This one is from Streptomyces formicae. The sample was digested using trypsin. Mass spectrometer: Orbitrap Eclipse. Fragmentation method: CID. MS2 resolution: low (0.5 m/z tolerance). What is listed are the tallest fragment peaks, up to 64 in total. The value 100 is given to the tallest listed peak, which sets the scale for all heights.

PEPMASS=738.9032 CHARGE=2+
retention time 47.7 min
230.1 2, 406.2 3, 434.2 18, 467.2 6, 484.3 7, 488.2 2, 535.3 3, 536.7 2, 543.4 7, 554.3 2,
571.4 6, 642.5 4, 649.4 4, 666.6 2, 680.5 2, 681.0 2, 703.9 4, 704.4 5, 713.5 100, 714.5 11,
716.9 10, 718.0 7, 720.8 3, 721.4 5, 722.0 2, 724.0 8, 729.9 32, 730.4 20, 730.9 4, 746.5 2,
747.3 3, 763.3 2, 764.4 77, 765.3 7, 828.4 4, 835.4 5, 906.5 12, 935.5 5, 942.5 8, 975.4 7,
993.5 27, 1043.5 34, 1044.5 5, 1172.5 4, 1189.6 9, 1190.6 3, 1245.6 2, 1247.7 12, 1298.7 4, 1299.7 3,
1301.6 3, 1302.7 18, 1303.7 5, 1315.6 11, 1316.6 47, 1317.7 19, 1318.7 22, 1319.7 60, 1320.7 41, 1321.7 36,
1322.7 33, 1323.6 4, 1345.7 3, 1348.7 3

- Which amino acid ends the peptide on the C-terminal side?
  Arginine, i.e. R.

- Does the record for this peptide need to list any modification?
  Reportable modification: yes; a TMTpro tag on the N-terminus.

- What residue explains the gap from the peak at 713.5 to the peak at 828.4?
  Spacing 114.9 -> aspartate (D), residue mass 115.0.

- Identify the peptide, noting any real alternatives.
  [TMTpro]-ETNDAASPVLR - confident, 99%

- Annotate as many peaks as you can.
  y4 (484.3) | y5 (571.4) | y6 (642.5) | y7 (713.5) | y8 (828.4) | y9 (942.5) | y10 (1043.5) | b1 (434.2) | b2 (535.3) | b3 (649.4) | b4 (764.4) | b5 (835.4) | b6 (906.5) | b7 (993.5) | b9 (1189.6) | b10 (1302.7) | y4-NH3 (467.2) | y5-NH3 (554.3) | b4-H2O (746.5) | b4-NH3 (747.3) | b7-H2O (975.4) | b9-NH3 (1172.5) | prec-H2O²⁺ (729.9) | y7+i (714.5) | b4+i (765.3) | y10+i (1044.5) | b9+i (1190.6) | b10+i (1303.7)